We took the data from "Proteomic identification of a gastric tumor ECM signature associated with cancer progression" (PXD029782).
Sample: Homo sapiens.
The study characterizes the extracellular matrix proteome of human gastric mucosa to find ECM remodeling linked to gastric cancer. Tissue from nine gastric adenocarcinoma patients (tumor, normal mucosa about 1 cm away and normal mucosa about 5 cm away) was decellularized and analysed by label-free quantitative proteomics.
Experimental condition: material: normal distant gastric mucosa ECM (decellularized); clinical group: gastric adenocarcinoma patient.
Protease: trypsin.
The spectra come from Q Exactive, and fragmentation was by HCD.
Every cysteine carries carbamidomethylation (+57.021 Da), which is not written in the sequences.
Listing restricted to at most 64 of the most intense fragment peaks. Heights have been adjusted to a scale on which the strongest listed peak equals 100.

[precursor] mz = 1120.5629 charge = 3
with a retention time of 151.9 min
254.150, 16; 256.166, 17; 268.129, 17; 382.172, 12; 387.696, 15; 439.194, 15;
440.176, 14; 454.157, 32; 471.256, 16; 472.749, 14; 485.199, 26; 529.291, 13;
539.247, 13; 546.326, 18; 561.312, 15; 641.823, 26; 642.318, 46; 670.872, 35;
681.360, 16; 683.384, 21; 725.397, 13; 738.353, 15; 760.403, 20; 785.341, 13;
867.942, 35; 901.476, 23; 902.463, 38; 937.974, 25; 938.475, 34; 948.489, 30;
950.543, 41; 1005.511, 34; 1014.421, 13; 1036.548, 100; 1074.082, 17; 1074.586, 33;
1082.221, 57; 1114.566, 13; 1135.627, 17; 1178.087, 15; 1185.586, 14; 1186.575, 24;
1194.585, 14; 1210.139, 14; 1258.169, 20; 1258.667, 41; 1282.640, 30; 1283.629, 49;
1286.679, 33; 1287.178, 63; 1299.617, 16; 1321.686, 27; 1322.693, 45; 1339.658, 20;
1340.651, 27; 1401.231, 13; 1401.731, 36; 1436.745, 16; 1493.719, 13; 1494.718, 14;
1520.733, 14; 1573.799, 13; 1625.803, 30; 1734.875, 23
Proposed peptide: DGPRGPTGPIGPP[+15.9949]GPAGQP[+15.9949]GDKGEGGAPGLP[+15.9949]GIAGPR
Confidence: 30%
Could also be: another sequence or form (70%)
Observed mass: 3358.667 Da
Ion assignments: 683.384: y7; 950.543: y10; 1135.627: y13; 1321.686: y15; 725.397: y16^2; 1734.875: y19; 867.942: y19^2; 1178.087: y26^2; 1082.221: y36^3; 738.353: b8; 948.489: b10; 1005.511: b11; 1625.803: b18; 1114.566: parent-18^3